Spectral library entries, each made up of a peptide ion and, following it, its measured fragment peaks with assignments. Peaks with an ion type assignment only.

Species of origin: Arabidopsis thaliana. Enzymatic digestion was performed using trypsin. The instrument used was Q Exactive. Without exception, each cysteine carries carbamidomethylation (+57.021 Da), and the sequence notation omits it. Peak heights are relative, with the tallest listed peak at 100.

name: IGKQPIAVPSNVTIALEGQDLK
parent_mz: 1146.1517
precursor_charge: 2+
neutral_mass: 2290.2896
masses: [186.122,260.195,282.180,299.206,375.223,381.249,409.253,410.242,427.264,560.301,619.387,637.402,689.338,691.402,708.437,790.491,802.432,807.506,873.465,986.539,1087.584,1484.790,1583.869,1654.886,1865.044]
heights: [9,7,10,20,6,18,15,9,84,10,5,13,8,6,7,6,6,45,14,7,5,100,12,17,31]
assignment: ["int(GK)","y(2)","b(3)-NH3","b(3)","y(3)","int(PIAV)","b(4)-H2O","b(4)-NH3","b(4)","y(5)","b(6)-H2O","b(6)","y(6)","b(7)-NH3","b(7)","b(8)-NH3","y(7)","b(8)","y(8)","y(9)","y(10)","y(14)","y(15)","y(16)","y(18)"]
Conf.: 0.99

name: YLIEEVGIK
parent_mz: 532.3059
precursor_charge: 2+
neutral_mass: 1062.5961
masses: [84.045,84.081,86.097,129.102,130.086,136.075,147.112,199.180,215.139,227.174,243.132,249.159,259.092,260.195,277.154,317.216,372.175,415.178,416.285,545.326,656.362,674.368,787.452,900.543]
heights: [2,3,46,9,2,100,8,7,3,2,2,85,2,2,28,12,4,3,10,8,4,20,57,9]
assignment: ["imm(E-H2O)","imm(K-NH3)","imm(L/I)","y(1)-H2O","y(1)-NH3","imm(Y)","y(1)","int(LI-CO)","int(IE-CO)","int(LI)","int(IE)","a(2)","int(EE)","y(2)","b(2)","y(3)","int(IEE)","int(EEVG)","y(4)","y(5)","y(6)-H2O","y(6)","y(7)","y(8)"]
Conf.: 0.99

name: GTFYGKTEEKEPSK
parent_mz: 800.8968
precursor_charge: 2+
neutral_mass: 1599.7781
masses: [120.081,129.102,130.086,131.082,136.075,147.112,159.076,186.123,216.133,234.144,288.133,306.143,313.186,331.196,349.184,442.228,460.237,488.235,508.220,566.791,588.332,648.325,717.381,721.857,755.374,791.891,846.419,884.404,929.459,947.461,1013.453,1075.567,1132.584,1141.566,1252.593,1270.595,1295.664]
heights: [48,23,4,2,12,17,6,8,3,15,53,15,9,100,7,11,11,3,5,7,9,12,6,12,6,15,8,4,5,24,8,9,35,7,17,27,14]
assignment: ["imm(F)","y(1)-H2O","y(1)-NH3","a(2)","imm(Y)","y(1)","b(2)","int(GK)","y(2)-H2O","y(2)","b(3)-H2O","b(3)","y(3)-H2O","y(3)","int(YGK)","y(4)-H2O","y(4)","int(KTEE)","b(5)-H2O","y(10)++","y(5)","y(11)++","y(6)","y(12)++","b(7)","precursor-H2O++","y(7)","b(8)","y(8)-H2O","y(8)","b(9)","y(9)","y(10)","b(10)","b(11)-H2O","b(11)","y(11)"]
Conf.: 0.99